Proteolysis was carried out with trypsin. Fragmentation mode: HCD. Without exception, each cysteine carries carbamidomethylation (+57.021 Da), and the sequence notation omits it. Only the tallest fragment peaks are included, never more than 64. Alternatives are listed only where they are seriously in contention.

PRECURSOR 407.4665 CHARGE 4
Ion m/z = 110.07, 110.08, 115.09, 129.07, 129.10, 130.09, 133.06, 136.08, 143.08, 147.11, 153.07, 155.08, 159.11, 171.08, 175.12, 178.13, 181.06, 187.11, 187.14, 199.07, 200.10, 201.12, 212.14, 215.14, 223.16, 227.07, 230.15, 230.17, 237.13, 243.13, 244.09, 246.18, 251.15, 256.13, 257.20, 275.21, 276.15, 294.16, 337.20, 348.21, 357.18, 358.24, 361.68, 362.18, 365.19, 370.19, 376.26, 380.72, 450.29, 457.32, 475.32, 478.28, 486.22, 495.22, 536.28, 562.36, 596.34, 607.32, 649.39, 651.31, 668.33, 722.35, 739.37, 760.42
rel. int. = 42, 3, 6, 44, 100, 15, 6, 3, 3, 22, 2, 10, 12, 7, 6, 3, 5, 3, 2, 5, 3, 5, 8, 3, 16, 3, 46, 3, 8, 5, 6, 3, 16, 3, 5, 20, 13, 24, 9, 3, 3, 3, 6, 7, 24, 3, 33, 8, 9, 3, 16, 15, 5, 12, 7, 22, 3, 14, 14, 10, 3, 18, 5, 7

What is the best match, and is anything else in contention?
GAAGVHIEDQSSVTKK (0.99)

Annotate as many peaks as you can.
y1: 147.11
y2: 275.21
y3: 376.26
y4: 475.32
y4^3+: 159.11
y5: 562.36
y6: 649.39
b2: 129.07
b3: 200.10
y1-H2O: 129.10
y1-NH3: 130.09
y2-H2O: 257.20
y3-H2O: 358.24
y4-H2O: 457.32
y7-NH3: 760.42
y7-NH3^2+: 380.72
GVH internal: 294.16
AGVH internal: 365.19
IEDQ internal: 486.22
HIED internal: 495.22
imm. H: 110.07